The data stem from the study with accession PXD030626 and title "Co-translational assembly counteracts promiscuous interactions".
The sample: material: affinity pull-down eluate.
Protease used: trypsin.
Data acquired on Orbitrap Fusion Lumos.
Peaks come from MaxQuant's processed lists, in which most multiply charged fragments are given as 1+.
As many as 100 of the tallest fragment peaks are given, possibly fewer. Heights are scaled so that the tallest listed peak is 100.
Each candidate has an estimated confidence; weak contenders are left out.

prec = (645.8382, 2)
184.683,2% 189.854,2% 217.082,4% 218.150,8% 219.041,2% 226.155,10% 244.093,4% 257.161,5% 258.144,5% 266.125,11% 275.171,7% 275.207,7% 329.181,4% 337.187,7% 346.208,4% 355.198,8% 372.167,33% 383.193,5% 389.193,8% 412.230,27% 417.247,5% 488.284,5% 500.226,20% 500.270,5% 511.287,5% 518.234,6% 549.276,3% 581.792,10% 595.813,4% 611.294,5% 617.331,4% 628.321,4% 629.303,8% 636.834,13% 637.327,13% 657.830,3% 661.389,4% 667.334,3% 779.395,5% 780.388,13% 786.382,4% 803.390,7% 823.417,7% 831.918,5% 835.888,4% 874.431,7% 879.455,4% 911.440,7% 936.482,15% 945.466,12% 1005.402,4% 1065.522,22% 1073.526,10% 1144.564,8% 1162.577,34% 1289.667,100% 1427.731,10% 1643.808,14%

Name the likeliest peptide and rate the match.
KPEGVYEAAQAK 99%

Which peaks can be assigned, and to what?
1162.577 y11, 1065.522 y10, 936.482 y9, 636.834 precursor-18^2+, 780.388 y7, 637.327 precursor-17^2+, 945.466 b9, 1073.526 b10, 581.792 y11^2+, 226.155 b2, 218.150 y2, 1144.564 b11, 355.198 b3, 874.431 b8, 337.187 b3-18, 803.390 b7, 417.247 y4, 488.284 y5, 511.287 b5, 383.193 PEGV internal, 346.208 y3, 329.181 y3-17, 617.331 y6, 879.455 y8

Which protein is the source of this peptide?
THO complex subunit HPR1 (HPR1, P17629), residues 547 to 558.